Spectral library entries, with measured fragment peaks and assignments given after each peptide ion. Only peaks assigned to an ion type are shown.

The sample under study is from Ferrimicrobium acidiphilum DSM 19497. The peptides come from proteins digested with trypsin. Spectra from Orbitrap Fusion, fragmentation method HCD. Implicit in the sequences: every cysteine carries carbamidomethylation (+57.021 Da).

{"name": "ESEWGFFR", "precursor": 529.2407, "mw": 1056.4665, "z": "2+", "data": [[102.0550,162,"a1"],[120.0808,42,"immonium F"],[159.0916,369,"immonium W"],[175.1190,98,"y1"],[189.0871,71,"a2"],[199.0714,132,"b2-H2O"],[217.0818,56,"b2"],[305.1607,44,"y2-NH3"],[322.1876,205,"y2"],[328.1141,83,"b3-H2O"],[346.1244,33,"b3"],[348.1692,154,"y5-NH3++"],[356.6830,32,"y5++"],[469.2564,137,"y3"],[509.2499,32,"y4-NH3"],[514.1944,62,"b4-H2O"],[526.2779,999,"y4"],[571.2169,50,"b5-H2O"],[695.3235,20,"y5-NH3"],[712.3566,630,"y5"],[823.3864,56,"y6-H2O"],[841.3990,196,"y6"],[928.4304,77,"y7"]]}
Probability: 99%

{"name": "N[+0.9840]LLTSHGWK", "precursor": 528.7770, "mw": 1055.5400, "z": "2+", "data": [[129.1021,35,"y1-H2O"],[130.0861,32,"y1-NH3"],[147.1127,69,"y1"],[187.1440,34,"int(LT-CO)"],[201.1234,999,"a2"],[215.1387,32,"int(LT)"],[229.1184,479,"b2"],[326.1443,18,"int(TSH)"],[333.1922,37,"y2"],[342.2023,64,"b3"],[358.1797,41,"y6++"],[381.1684,18,"int(HGW)"],[383.1673,40,"int(TSHG)"],[390.2139,141,"y3"],[405.7166,33,"y7-H2O++"],[414.7221,262,"y7++"],[439.2319,22,"int(LTSH)"],[443.2520,30,"b4"],[462.2610,26,"y8-H2O++"],[471.2647,46,"y8++"],[519.7726,68,"precursor-H2O++"],[614.3043,265,"y5"],[697.3438,49,"y6-H2O"],[715.3524,906,"y6"],[724.3635,34,"b7"],[810.4247,90,"y7-H2O"],[828.4358,768,"y7"],[910.4423,28,"b8"]]}
Probability: 99%

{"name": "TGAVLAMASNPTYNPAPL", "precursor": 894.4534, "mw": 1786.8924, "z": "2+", "data": [[212.1033,60,"b3-H2O"],[229.1546,999,"y2"],[230.1128,30,"b3"],[283.1396,37,"int(NPA)"],[397.2459,86,"y4"],[442.2736,38,"b5"],[476.2138,60,"int(NPTY)"],[495.2934,27,"b6-H2O"],[511.2900,45,"y5"],[513.3053,70,"b6"],[697.3722,39,"b8-H2O"],[715.3856,104,"b8"],[784.4054,34,"b9-H2O"],[802.4174,29,"b9"],[872.4544,113,"y8"],[898.4459,116,"b10-H2O"],[899.4244,56,"b10-NH3"],[916.4517,135,"b10"],[1114.5581,36,"b12"],[1259.6012,46,"b13-H2O"],[1260.6123,49,"b13-NH3"],[1277.6138,57,"b13"],[1346.6500,31,"y13"],[1374.6436,44,"b14-NH3"],[1391.6653,147,"b14"],[1488.7325,28,"b15"],[1541.7346,30,"b16-H2O"],[1542.7336,63,"b16-NH3"],[1559.7549,93,"b16"]]}
Probability: 99%

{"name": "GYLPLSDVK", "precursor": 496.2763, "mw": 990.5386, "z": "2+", "data": [[129.1018,28,"y1-H2O"],[136.0751,64,"immonium Y"],[147.1126,30,"y1"],[183.1489,34,"int(LP-CO)"],[193.0965,380,"a2"],[211.1434,46,"int(LP)"],[221.0915,306,"b2"],[246.1806,129,"y2"],[329.6923,195,"y6++"],[334.1761,32,"b3"],[361.2112,16,"y3"],[386.2346,37,"y7++"],[413.2026,215,"int(PLSD)"],[448.2404,109,"y4"],[512.2714,98,"int(PLSDV)"],[544.3001,15,"y5-NH3"],[561.3259,76,"y5"],[640.3658,39,"y6-H2O"],[658.3775,999,"y6"],[771.4625,143,"y7"]]}
Probability: 99%

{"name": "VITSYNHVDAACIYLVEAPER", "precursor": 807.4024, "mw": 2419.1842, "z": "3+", "data": [[185.1649,232,"a2"],[213.1593,167,"b2"],[277.1555,124,"int(IY)"],[401.2161,234,"y3"],[472.2533,411,"y4"],[601.2955,702,"y5"],[666.3073,214,"b12++"],[700.3648,999,"y6"],[722.8540,167,"b13++"],[804.3866,183,"b14++"],[813.4504,600,"y7"],[976.5103,811,"y8"],[1029.5040,93,"b9"],[1089.5878,128,"y9"],[1100.5400,96,"b10"],[1104.5312,233,"y19++"],[1105.0267,499,"y19++ isotope"],[1171.5732,356,"b11"],[1331.6110,458,"b12"],[1444.6902,288,"b13"],[1607.7505,122,"b14"],[1608.7510,161,"b14 isotope"]]}
Probability: 99%

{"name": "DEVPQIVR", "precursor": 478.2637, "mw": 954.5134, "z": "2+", "data": [[175.1185,23,"y1"],[217.0818,178,"a2"],[226.1184,26,"int(PQ)"],[245.0767,533,"b2"],[298.1822,20,"y5-NH3++"],[306.6952,298,"y5++"],[339.2043,16,"int(PQI)"],[344.1447,46,"b3"],[356.2299,39,"y6++"],[387.2714,37,"y3"],[515.3311,53,"y4"],[595.3521,17,"y5-NH3"],[612.3826,999,"y5"],[711.4510,114,"y6"]]}
Probability: 99%